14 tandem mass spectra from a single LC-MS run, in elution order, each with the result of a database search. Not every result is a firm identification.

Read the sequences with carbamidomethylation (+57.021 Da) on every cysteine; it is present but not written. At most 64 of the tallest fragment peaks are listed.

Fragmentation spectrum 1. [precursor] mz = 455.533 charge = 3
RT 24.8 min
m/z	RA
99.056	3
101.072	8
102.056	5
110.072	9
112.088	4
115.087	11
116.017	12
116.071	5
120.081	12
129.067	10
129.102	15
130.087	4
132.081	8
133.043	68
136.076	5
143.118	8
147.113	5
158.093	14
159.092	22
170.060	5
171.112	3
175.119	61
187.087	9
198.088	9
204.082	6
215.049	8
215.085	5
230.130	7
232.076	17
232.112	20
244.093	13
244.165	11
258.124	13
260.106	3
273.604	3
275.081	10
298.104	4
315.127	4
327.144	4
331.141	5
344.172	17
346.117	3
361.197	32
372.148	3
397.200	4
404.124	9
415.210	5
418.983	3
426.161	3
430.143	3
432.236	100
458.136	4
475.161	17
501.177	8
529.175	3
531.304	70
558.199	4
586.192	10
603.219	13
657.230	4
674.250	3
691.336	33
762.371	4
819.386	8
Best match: ACNEAGACVAWR (prob. 99%)
Mods: only the fixed ones
Bonds covered: 10 of 11
Residues the ladder does not order: A1-C2
Assignments: 432.236 -> y3, 531.304 -> y4, 133.043 -> immonium C(cam), 175.119 -> y1, 691.336 -> y5, 361.197 -> y2, 159.092 -> immonium W, 232.112 -> CV-CO internal, 232.076 -> b2, 475.161 -> b4, 344.172 -> y2-NH3, 158.093 -> y1-NH3, 244.093 -> NE internal, 603.219 -> b6, 258.124 -> AW internal, 275.081 -> CN internal, 129.067 -> AG internal, 586.192 -> b6-NH3, 404.124 -> CNE internal, 143.118 -> VA-CO internal, 819.386 -> y7, 101.072 -> AG-CO internal, 230.130 -> AW-CO internal, 204.082 -> a2, 415.210 -> y3-NH3, 331.141 -> ACV internal, 102.056 -> immonium E, 112.088 -> immonium R-NH3, 315.127 -> NEA internal, 458.136 -> b4-NH3, 657.230 -> b7-NH3, 762.371 -> y6, 529.175 -> b5-NH3, 674.250 -> b7, 260.106 -> CV internal, 372.148 -> NEAG internal, 171.112 -> VA internal, 346.117 -> b3

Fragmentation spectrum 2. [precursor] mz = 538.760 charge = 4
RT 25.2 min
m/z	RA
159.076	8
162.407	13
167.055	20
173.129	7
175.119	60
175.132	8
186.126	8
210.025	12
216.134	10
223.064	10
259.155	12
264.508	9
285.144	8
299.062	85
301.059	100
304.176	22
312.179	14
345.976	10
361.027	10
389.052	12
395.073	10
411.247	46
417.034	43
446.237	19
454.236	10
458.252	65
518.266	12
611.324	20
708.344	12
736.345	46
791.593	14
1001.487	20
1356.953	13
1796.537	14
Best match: RFPGYDAESKEFNAEVHR (prob. 90%)
Mods: none
Bonds covered: 8 of 17
Residues the ladder does not order: R1-F2, P3-G4, Y5-D6, A7-K10, E11-N13, A14-E15
Assignments: 458.252 -> b4, 175.119 -> y1, 411.247 -> y3, 736.345 -> b6, 304.176 -> b2, 611.324 -> y5, 1001.487 -> y8, 312.179 -> y2, 708.344 -> y6-NH3

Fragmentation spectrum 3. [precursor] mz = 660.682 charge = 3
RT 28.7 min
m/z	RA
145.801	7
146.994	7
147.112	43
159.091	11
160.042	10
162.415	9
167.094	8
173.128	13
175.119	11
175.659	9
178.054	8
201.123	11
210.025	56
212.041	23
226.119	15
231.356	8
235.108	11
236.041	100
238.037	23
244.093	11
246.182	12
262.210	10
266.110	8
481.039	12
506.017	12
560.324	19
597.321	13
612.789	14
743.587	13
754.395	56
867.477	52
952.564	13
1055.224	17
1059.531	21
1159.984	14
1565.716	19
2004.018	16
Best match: LSNKANEDQLLGHWQVK (prob. 90%)
Mods: none
Bonds covered: 6 of 16
Residues the ladder does not order: L1-S2, N3-L10, G12-H13, W14-Q15
Assignments: 754.395 -> y6, 867.477 -> y7, 147.112 -> y1, 560.324 -> y4, 173.128 -> a2, 246.182 -> y2, 201.123 -> b2, 159.091 -> immonium W

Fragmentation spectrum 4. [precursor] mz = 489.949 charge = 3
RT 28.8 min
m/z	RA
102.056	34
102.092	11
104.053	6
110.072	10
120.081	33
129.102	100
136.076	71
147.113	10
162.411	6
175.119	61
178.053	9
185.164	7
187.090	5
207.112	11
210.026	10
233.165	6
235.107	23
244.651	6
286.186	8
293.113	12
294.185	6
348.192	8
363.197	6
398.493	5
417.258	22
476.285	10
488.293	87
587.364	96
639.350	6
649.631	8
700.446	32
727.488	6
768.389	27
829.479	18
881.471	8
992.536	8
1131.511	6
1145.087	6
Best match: KSFLYEIVANKR (prob. 99%)
Mods: none
Bonds covered: 8 of 11
Residues the ladder does not order: K1-F3, N10-K11
Assignments: 587.364 -> y5, 488.293 -> y4, 136.076 -> immonium Y, 175.119 -> y1, 102.056 -> immonium E, 120.081 -> immonium F, 700.446 -> y6, 768.389 -> b6, 235.107 -> SF internal, 417.258 -> y3, 829.479 -> y7, 293.113 -> YE internal, 207.112 -> SF-CO internal, 476.285 -> b4, 286.186 -> y2-NH3, 992.536 -> y8, 348.192 -> SFL internal, 881.471 -> b7, 244.651 -> y4(2+), 294.185 -> y5(2+), 363.197 -> b3, 639.350 -> b5

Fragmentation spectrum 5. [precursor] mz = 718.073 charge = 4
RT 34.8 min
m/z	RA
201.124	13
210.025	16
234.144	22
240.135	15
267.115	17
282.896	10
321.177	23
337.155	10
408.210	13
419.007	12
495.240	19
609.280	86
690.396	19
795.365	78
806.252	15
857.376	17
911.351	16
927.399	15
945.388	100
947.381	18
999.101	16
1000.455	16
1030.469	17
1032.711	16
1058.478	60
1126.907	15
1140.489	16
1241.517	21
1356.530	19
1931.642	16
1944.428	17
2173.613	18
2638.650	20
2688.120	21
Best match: MYLHNDGNLVVEKDGEEMWNSSSSK (prob. 90%)
Mods: none
Bonds covered: 10 of 24
Source protein: Mannose-specific lectin (LOC106597230, A0A1S3QW80)
Residues the ladder does not order: M1-N8, V10-K13, G15-M18, S24-K25
Assignments: 945.388 -> b8, 609.280 -> y6, 795.365 -> y7, 1058.478 -> b9, 321.177 -> y3, 234.144 -> y2, 1241.517 -> y11, 1356.530 -> y12, 495.240 -> y5, 267.115 -> a2, 408.210 -> y4

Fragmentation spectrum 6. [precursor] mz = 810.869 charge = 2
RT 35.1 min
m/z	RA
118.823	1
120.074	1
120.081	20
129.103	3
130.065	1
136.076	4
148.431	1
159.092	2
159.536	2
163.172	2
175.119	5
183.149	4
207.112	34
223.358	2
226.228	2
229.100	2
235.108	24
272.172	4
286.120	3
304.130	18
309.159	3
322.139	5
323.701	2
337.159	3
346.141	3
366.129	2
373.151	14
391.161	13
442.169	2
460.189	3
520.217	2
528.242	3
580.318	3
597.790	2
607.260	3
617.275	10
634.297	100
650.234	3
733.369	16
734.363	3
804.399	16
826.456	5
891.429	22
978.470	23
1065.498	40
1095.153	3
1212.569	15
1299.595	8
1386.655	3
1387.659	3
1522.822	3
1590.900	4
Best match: SFSSFSSSAVPMGSSR (prob. 99%)
Mods: none
Bonds covered: 10 of 15
Source protein: Keratin, type II cytoskeletal cochleal (LOC106572750, A0A1S3MHY1)
Residues the ladder does not order: S1-F2, P11-S15
Assignments: 634.297 -> y6, 1065.498 -> y11, 207.112 -> a2, 235.108 -> b2, 978.470 -> y10, 891.429 -> y9, 120.081 -> immonium F, 304.130 -> b3-H2O, 733.369 -> y7, 804.399 -> y8, 1212.569 -> y12, 373.151 -> PMGS internal, 391.161 -> b4-H2O, 617.275 -> y6-NH3, 1299.595 -> y13, 175.119 -> y1, 322.139 -> b3, 1387.659 -> y14+i, 1386.655 -> y14, 460.189 -> PMGSS internal, 286.120 -> PMG internal, 597.790 -> y12-H2O(2+), 520.217 -> y5-NH3, 229.100 -> PM internal

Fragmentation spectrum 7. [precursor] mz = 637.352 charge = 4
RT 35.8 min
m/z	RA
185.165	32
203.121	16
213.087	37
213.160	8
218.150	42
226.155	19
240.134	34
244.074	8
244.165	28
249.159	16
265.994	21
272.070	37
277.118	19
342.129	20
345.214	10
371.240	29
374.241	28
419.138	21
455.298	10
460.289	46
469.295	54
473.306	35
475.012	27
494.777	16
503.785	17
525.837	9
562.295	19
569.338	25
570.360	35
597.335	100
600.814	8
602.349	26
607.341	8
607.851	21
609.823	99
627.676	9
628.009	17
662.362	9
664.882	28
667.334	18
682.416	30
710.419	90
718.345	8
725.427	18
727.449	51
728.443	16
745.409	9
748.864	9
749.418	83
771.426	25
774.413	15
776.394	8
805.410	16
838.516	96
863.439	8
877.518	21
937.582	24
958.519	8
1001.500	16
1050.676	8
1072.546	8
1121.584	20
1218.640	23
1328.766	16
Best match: ITRPELKVIYDPDEKFEVGVAK (prob. 50%); alternatively LTRPELKVIYDPDEKFEVGVAK (prob. 50%)
I/L variants: identical fragment masses.
Assignments, assuming the first: 597.335 -> b5, 609.823 -> y11(2+), 838.516 -> b7, 710.419 -> b6, 749.418 -> y7, 469.295 -> b8(2+), 460.289 -> b8-H2O(2+), 218.150 -> y2, 213.087 -> DP internal, 473.306 -> y5, 185.165 -> VI-CO internal, 371.240 -> b3, 664.882 -> b11(2+), 374.241 -> y4, 602.349 -> y6, 569.338 -> a5, 937.582 -> b8, 1218.640 -> y11, 877.518 -> y8, 342.129 -> PDE internal, 1121.584 -> y10, 277.118 -> FE internal, 667.334 -> y12(2+), 503.785 -> y9(2+), 805.410 -> y14(2+), 494.777 -> y9-H2O(2+), 1328.766 -> b11, 748.864 -> y13(2+), 525.837 -> b9(2+), 213.160 -> VI internal, 1050.676 -> b9, 600.814 -> y11-H2O(2+)

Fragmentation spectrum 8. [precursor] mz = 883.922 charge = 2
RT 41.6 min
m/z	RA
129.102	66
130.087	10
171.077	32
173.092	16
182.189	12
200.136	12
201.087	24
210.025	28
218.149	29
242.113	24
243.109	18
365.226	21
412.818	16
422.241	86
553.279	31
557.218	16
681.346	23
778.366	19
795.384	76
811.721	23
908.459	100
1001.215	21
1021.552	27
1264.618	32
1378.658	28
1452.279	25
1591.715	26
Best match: TSAENDQLLNQMGFAK (prob. 99%)
Mods: none
Bonds covered: 10 of 15
Residues the ladder does not order: T1-E4, D6-Q7, A15-K16
Assignments: 908.459 -> y8, 422.241 -> y4, 795.384 -> y7, 129.102 -> y1-H2O, 171.077 -> b2-H2O, 1264.618 -> y11, 553.279 -> y5, 218.149 -> y2, 1378.658 -> y12, 1021.552 -> y9, 201.087 -> AE internal, 242.113 -> b3-H2O, 681.346 -> y6, 365.226 -> y3, 778.366 -> y7-NH3, 243.109 -> NQ internal, 173.092 -> AE-CO internal, 130.087 -> y1-NH3

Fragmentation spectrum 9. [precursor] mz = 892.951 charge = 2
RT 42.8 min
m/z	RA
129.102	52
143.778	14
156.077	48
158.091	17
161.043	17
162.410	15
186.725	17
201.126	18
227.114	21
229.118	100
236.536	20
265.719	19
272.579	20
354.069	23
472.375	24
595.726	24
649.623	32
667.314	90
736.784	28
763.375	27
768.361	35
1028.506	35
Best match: VEVWDKLFTPSQQAH (prob. 90%)
Mods: none
Bonds covered: 6 of 14
Residues the ladder does not order: V1-E2, V3-K6, L7-F8, P10-Q13
Assignments: 229.118 -> b2, 667.314 -> y6, 156.077 -> y1, 768.361 -> y7, 1028.506 -> y9, 227.114 -> y2, 201.126 -> a2

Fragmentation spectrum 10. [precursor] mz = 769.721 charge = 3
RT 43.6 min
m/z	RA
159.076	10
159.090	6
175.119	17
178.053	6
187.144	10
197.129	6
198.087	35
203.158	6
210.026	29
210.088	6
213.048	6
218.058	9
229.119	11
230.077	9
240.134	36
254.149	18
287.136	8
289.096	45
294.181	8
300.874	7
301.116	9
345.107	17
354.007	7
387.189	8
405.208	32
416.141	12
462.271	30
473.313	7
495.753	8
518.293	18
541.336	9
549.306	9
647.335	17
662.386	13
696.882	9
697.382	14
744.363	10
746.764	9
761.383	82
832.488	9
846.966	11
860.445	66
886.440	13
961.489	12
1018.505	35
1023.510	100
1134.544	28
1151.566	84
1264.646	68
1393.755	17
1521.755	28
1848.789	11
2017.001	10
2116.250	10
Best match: GTIDNDAVEKLQYVNELTER (prob. 99%)
Mods: none
Bonds covered: 13 of 19
Residues the ladder does not order: G1-T2, N5-E9, T18-E19
Assignments: 1023.510 -> y8, 1151.566 -> y9, 761.383 -> y6, 1264.646 -> y10, 860.445 -> y7, 1018.505 -> y17(2+), 405.208 -> y3, 1134.544 -> y9-NH3, 254.149 -> b3-H2O, 518.293 -> y4, 647.335 -> y5, 175.119 -> y1, 697.382 -> y11(2+)+i, 886.440 -> b16-H2O(2+), 416.141 -> DNDA internal, 229.119 -> ID internal, 159.076 -> b2, 696.882 -> y11(2+), 230.077 -> DN internal, 301.116 -> NDA internal, 387.189 -> b4, 287.136 -> y2-NH3

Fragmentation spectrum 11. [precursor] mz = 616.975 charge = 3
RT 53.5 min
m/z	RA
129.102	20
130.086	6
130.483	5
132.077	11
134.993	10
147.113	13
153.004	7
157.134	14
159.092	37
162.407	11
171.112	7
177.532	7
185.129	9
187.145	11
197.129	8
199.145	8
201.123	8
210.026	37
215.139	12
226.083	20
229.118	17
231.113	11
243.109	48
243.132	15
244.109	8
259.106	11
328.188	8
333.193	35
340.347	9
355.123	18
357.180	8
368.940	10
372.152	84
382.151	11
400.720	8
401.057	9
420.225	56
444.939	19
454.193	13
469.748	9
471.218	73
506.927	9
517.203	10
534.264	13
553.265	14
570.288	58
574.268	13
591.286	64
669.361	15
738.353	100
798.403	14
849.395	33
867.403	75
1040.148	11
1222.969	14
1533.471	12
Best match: NQEVVVEALEFGNSWK (prob. 99%)
Mods: none
Bonds covered: 13 of 15
Residues the ladder does not order: N1-Q2, A8-L9
Assignments: 738.353 -> y6, 372.152 -> b3, 867.403 -> y7, 471.218 -> b4, 591.286 -> y5, 570.288 -> b5, 420.225 -> y3, 243.109 -> b2, 159.092 -> immonium W, 333.193 -> y2, 849.395 -> y7-H2O, 226.083 -> b2-NH3, 129.102 -> y1-H2O, 355.123 -> b3-NH3, 229.118 -> EV internal, 243.132 -> LE internal, 669.361 -> b6, 553.265 -> b5-NH3, 157.134 -> AL-CO internal, 798.403 -> b7, 534.264 -> y4, 574.268 -> y5-NH3, 454.193 -> b4-NH3, 147.113 -> y1, 215.139 -> LE-CO internal, 185.129 -> AL internal, 328.188 -> EVV internal, 201.123 -> EV-CO internal, 199.145 -> VV internal, 130.086 -> y1-NH3

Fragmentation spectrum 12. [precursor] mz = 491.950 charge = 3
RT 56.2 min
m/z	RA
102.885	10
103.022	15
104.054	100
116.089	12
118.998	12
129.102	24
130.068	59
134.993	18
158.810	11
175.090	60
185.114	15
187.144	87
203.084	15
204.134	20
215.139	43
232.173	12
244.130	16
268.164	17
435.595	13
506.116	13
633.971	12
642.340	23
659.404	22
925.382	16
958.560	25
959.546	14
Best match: MATLVDAIDKVLGK (prob. 90%)
Mods: none
Bonds covered: 4 of 13
Source protein: Selenoprotein W (sepw1, A0A1S3L0D7)
Residues the ladder does not order: M1-A2, T3-V5, D6-I8, D9-L12, G13-K14
Assignments: 104.054 -> immonium M, 175.090 -> a2, 958.560 -> y9, 129.102 -> y1-H2O, 659.404 -> y6, 204.134 -> y2, 203.084 -> b2

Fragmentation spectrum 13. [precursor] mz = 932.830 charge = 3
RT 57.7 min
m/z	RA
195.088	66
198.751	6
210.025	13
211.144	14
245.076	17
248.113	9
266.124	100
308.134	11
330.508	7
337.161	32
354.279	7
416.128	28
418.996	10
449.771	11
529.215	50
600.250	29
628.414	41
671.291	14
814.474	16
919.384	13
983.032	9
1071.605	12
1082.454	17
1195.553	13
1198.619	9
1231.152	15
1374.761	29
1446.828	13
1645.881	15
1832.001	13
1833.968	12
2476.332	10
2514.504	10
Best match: GHAAPILYAAWAEAGFVKEADLINLR (prob. 90%)
Mods: none
Bonds covered: 9 of 25
Source protein: Transketolase (TKT, B5X4R7)
Residues the ladder does not order: G1-H2, P5-A10, A12-A14, G15-V17, K18-E19, A20-D21, L22-R26
Assignments: 266.124 -> b3, 195.088 -> b2, 628.414 -> y5, 337.161 -> b4, 1374.761 -> y12, 814.474 -> y7, 1645.881 -> y15, 211.144 -> PI internal, 1832.001 -> y16, 1071.605 -> y9, 248.113 -> b3-H2O

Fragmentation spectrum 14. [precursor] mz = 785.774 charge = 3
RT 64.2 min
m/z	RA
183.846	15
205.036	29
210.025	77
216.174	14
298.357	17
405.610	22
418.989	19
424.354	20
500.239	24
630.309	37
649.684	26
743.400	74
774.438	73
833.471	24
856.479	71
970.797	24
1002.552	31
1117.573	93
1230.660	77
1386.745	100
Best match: [Acetyl]-SKTVGDILIGVLDDLGEAELKK (prob. 90%)
Mods: acetylation on the N-terminus
Bonds covered: 8 of 21
Source protein: Apoptosis-associated speck-like protein containing a CARD (ASC, B9EMD0)
Residues the ladder does not order: S1-D6, G10-V11, D14-L15, G16-K22
Assignments: 1386.745 -> y13, 1117.573 -> y10, 1230.660 -> y11, 743.400 -> b7, 774.438 -> y7, 856.479 -> b8, 630.309 -> b6, 1002.552 -> y9

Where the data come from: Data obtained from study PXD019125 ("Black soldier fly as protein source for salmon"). Species sampled: Salmo salar. Skin mucus soluble protein (20 µg in PBS, pH 8 with ammonium bicarbonate) digested with trypsin overnight; nanoLC (Ultimate 3000) coupled to Q Exactive LC-MS/MS; MaxQuant label-free (MaxLFQ) quantification against salmon proteome. The proteins had been digested by trypsin. Fragmentation was carried out by HCD, with Q Exactive as the instrument.